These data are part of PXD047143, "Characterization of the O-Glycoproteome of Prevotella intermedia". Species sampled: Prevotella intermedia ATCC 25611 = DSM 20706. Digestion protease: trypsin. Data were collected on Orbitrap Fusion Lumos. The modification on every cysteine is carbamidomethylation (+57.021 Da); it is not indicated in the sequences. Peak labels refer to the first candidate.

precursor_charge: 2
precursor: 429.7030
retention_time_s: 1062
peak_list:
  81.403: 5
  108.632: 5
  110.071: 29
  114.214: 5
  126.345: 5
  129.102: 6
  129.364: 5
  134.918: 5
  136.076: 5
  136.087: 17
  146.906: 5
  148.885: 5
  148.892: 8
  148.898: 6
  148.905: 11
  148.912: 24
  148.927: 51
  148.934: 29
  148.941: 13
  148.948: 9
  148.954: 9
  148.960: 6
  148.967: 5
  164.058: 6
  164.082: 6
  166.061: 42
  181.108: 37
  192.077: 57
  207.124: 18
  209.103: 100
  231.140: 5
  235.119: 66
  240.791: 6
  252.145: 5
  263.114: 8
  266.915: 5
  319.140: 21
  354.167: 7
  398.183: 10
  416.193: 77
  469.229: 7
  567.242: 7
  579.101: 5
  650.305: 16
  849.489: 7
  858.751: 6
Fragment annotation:
  319.140 y2 +HY
  416.193 y3 +P
  650.305 y5 +PH
  209.103 b2 +AH
  398.183 y3-H2O
  181.108 a2
  469.229 int HPHP
  110.071 H immonium
  136.076 Y immonium
Proposed sequence: AHPHPHY
Match confidence: likely, 80%
Alternatives: something else, long shot, 20%
Measured neutral mass: 857.391 Da